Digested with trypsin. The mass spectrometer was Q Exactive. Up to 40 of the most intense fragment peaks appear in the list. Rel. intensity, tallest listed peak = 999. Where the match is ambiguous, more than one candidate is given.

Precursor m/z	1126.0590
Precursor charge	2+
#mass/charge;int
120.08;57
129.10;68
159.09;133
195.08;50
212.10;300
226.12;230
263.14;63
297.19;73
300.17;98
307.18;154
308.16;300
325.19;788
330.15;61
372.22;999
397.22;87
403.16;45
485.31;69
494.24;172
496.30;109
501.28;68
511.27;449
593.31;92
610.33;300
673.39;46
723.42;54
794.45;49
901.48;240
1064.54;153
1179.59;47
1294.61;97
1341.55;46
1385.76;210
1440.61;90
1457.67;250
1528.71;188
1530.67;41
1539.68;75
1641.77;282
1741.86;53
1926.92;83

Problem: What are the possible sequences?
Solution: NPLWVLAYDDYPMTSIPQK (confidence 99%)

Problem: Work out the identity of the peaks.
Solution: y1-H2O 129.10; imm. W 159.09; b2-NH3 195.08; b2 212.10; internal PQ 226.12; a3 297.19; internal LW 300.17; b3-H2O 307.18; b3-NH3 308.16; b3 325.19; internal PMT 330.15; y3 372.22; internal PLW 397.22; y4 485.31; b4-NH3 494.24; b4 511.27; b5-NH3 593.31; b5 610.33; y6 673.39; b6 723.42; b7 794.45; y8 901.48; y9 1064.54; y11 1294.61; y12 1457.67; y13 1528.71; y14 1641.77; y16 1926.92

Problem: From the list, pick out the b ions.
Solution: b2, b3, b4, b5, b6 and b7.

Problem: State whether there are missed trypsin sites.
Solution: Zero.

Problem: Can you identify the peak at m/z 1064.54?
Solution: m/z 1064.54, ion y9, the last 9 residues (YPMTSIPQK), charge 1+.